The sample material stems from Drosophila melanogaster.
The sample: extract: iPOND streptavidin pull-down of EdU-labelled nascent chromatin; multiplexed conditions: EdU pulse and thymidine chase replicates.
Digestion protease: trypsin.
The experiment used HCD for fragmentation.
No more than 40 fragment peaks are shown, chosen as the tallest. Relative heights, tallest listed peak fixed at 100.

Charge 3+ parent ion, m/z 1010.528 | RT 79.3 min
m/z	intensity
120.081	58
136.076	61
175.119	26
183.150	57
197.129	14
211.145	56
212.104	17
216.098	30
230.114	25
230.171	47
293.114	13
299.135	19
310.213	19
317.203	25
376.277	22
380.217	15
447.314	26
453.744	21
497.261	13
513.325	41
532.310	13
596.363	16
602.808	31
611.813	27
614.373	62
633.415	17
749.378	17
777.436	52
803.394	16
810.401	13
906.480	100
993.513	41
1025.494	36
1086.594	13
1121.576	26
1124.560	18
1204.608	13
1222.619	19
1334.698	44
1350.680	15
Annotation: [(376.277, "y1"), (447.314, "y2"), (633.415, "y4"), (120.081, "immonium F"), (136.076, "immonium Y"), (230.171, "cleaved tag")]
Rank 1: SPVTYESQTQFVVPLVGSAYDQSVAK[+229.1629] [0.60] or [+229.1629]-EM[+15.9949]GHGALAERSLLPTLPNDYPFTVR [0.10]
More than one peptide fits the precursor and some of the fragments.
Observed mass: 3028.562 Da